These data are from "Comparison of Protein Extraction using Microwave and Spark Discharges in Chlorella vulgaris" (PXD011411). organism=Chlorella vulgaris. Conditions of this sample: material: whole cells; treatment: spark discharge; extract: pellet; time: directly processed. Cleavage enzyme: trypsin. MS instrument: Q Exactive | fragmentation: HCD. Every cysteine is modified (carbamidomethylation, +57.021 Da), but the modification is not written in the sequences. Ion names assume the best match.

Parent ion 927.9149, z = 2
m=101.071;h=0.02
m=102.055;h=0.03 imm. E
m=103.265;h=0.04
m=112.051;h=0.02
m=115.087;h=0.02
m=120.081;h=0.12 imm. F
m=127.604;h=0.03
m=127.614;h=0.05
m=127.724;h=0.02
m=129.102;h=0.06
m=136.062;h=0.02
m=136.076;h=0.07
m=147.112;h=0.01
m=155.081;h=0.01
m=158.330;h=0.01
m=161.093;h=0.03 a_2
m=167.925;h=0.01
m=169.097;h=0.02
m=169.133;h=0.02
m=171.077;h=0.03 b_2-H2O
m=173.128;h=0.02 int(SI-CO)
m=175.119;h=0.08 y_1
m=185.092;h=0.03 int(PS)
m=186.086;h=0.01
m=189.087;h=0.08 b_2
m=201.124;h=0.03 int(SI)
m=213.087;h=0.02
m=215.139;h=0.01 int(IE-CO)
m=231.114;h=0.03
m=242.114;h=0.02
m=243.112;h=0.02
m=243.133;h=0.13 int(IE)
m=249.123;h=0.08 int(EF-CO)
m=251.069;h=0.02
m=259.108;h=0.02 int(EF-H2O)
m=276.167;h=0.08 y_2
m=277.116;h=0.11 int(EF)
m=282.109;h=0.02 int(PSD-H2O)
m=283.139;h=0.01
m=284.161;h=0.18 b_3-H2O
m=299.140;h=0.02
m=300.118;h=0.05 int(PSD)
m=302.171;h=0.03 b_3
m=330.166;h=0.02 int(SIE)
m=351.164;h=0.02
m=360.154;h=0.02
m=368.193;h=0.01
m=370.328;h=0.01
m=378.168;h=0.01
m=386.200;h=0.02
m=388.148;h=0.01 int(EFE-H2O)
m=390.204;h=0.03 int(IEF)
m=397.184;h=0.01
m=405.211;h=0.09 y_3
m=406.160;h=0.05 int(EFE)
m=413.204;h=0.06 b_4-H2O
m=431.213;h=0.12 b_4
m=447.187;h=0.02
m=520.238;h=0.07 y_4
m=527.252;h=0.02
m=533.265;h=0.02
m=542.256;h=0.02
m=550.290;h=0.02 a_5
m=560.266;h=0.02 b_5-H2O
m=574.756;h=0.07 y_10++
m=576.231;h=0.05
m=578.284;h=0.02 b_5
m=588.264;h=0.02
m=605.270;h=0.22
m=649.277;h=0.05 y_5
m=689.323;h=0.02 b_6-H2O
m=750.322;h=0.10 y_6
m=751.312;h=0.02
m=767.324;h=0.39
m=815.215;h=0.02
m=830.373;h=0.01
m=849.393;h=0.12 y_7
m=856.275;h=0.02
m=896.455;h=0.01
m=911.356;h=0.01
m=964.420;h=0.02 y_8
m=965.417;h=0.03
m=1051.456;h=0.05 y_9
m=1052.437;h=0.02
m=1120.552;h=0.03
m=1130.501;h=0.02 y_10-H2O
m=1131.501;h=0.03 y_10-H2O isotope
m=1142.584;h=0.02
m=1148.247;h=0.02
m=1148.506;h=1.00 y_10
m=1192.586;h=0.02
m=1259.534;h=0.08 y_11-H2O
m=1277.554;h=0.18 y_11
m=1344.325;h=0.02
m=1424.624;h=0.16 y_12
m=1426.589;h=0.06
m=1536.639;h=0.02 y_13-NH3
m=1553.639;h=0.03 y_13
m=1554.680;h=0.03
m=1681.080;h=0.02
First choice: TSIEFEPSDVTEDETR
How sure: almost certain
Other candidates: none close
Calculated mass: 1853.8167 Da | Explained intensity: 67% | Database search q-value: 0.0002 | Species: Chlorella vulgaris